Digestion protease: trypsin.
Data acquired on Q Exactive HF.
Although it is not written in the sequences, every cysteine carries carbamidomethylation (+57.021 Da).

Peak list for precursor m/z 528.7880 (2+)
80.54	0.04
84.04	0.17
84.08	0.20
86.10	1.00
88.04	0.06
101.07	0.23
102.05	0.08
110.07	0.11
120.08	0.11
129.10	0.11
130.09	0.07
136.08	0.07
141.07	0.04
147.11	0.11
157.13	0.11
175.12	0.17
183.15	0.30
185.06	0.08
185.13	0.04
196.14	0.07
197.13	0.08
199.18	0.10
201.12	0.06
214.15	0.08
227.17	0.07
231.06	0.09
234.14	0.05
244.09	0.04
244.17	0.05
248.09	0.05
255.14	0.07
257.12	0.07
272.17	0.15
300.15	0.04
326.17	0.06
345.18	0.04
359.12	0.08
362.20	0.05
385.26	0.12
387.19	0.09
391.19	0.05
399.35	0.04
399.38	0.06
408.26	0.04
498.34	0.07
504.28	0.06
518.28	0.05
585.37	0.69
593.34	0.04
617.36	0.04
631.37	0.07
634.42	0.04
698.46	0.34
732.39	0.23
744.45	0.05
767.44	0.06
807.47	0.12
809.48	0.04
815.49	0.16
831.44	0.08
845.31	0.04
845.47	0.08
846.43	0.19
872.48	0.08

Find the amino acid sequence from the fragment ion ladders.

Given a precursor m/z of 528.7880 and a charge of 2+, the neutral mass equals 1055.561 Da.

y series, read from the C-terminus, starting from water plus a proton (19.018):
y1 175.12: +156.10 = R
y2 272.17: +97.05 = P
y3 385.26: +113.09 = L/I
y4 498.34: +113.08 = L/I
y5 585.37: +87.03 = S
y6 698.46: +113.09 = L/I
Remainder from the last y ion to MH+: 358.11 = a stretch of undetermined residues

Reading the b ions from the N-terminus, with a proton (1.007) as the start:
b2 231.06: +230.05 = perhaps D + D
b3 359.12: +128.06 = Q

These singly charged ions give only part of the sequence: <230.05>QLSLLPR. Each L may be isoleucine.

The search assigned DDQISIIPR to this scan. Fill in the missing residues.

230.05: DD, 230.054 by calculation
The whole peptide comes to 1055.561 Da, against 1055.561 measured.

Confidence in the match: 99%
Peak assignments: Q-NH3 immonium at 84.04, L/I immonium at 86.10, a(1) at 88.04, Q immonium at 101.07, y(1) at 175.12, b(2) at 231.06, y(2)-NH3 at 255.14, y(2) at 272.17, b(3) at 359.12, y(3) at 385.26, y(4) at 498.34, y(5) at 585.37, y(6) at 698.46, y(7)-NH3 at 809.48